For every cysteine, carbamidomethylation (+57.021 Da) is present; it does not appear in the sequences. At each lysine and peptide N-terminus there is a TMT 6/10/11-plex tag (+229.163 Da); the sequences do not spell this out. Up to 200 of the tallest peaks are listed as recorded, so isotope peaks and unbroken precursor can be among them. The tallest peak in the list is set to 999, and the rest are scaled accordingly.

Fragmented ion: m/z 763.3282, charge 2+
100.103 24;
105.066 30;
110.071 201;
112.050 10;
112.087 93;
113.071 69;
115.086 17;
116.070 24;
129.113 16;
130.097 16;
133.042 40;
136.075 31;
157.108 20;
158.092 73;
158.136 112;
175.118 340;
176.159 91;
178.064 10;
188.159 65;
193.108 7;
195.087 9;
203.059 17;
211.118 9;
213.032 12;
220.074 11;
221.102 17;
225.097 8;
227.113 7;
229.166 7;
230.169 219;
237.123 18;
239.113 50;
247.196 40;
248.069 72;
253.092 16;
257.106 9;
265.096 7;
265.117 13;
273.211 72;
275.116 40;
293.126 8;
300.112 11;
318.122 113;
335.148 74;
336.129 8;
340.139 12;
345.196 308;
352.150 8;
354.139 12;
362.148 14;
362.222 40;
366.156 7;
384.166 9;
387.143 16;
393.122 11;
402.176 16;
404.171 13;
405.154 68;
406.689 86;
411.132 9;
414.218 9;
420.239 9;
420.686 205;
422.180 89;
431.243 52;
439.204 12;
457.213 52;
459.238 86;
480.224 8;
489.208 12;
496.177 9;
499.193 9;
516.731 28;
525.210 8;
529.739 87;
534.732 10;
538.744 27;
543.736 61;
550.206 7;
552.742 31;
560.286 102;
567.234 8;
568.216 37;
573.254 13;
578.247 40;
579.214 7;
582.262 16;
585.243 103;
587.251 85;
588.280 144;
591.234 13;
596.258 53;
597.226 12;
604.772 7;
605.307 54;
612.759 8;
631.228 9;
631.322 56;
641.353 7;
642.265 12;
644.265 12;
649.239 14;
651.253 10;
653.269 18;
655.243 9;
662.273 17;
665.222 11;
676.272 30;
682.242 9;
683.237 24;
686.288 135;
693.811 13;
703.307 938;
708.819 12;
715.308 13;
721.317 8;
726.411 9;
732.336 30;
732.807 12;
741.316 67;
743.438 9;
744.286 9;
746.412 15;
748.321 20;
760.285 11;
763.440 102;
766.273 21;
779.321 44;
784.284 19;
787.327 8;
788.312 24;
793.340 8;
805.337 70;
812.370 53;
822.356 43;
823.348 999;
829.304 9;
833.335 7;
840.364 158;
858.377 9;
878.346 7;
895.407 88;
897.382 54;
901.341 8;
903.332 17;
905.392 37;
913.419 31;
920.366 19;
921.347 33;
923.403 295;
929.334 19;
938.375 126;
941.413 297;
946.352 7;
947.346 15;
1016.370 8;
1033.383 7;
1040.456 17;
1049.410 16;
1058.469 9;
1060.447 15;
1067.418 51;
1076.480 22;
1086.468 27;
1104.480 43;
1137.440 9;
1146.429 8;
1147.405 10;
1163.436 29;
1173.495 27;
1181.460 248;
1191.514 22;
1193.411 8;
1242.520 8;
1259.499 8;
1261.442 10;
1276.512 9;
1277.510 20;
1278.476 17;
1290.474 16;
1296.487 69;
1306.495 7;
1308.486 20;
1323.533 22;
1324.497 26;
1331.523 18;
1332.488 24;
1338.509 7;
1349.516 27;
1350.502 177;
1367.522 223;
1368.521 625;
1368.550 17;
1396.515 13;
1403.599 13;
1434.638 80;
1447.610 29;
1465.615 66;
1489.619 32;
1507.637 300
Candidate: DNEDHTYSCR
Match confidence: high, 99%
Alternatives: n/a
Molecular formula: C58[13C]4H93N18[15N]O24S; Calculated monoisotopic mass: 1524.6466 Da; Matched intensity: 61%; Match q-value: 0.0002; Organism: Nematostella vectensis; Neutral mass: 1524.642 Da
Marked peaks:
ion	m/z
y1	175.118
y2	335.148
y3	422.180
y4	585.243
y5	686.288
y6	823.348
y7	938.375
y8	1067.418
y9	1181.460
y9^2	591.234
b1	345.196
b2	459.238
b3	588.280
b4	703.307
b5	840.364
b5^2	420.686
b6	941.413
b7	1104.480
b7^2	552.742
b8	1191.514
b8^2	596.258
b9^2	676.272
y1-H2O	157.108
y1-NH3	158.092
y2-NH3	318.122
y3-H2O	404.171
y3-NH3	405.154
y4-H2O	567.234
y4-NH3	568.216
y6-H2O	805.337
y7-H2O	920.366
y7-NH3	921.347
y8-H2O	1049.410
y8-H2O^2	525.210
b5-H2O	822.356
b6-H2O	923.403
b7-H2O	1086.468
b7-H2O^2	543.736
b8-H2O	1173.495
b8-H2O^2	587.251
a2	431.243
a3	560.286
a5	812.370
a6	913.419
a7	1076.480
int(HT-CO)	211.118
int(SC-CO)	220.074
int(HT-H2O)	221.102
int(DH-CO)	225.097
int(TY-CO)	237.123
int(HT)	239.113
int(SC)	248.069
int(DH)	253.092
int(TY)	265.117
int(DHT-H2O)	336.129
int(TYS)	352.150
int(DHT)	354.139
int(HTY-H2O)	384.166
int(YSC-H2O)	393.122
int(HTY)	402.176
int(YSC)	411.132
int(HTYS)	489.208
int(NEDH)	496.177
immonium H	110.071
immonium R-NH3	112.087
immonium R	129.113
immonium C(cam)	133.042
immonium Y	136.075
tag ion	230.169

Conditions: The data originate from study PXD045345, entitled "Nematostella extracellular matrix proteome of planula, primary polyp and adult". The material is from Nematostella vectensis. Mesoglea decellularized with N-lauryl-sarcosinate and water washes; proteins solubilized in 1 M DTT at 90 °C, TCA precipitated, SP3 trypsin digestion, TMT10plex labelling pooled as TMT9plex, offline high pH RP fractionation, LC-MS/MS on Q Exactive. The sample: material: decellularized mesoglea (extracellular matrix). For digestion, trypsin was used. Instrument for these spectra: Q Exactive.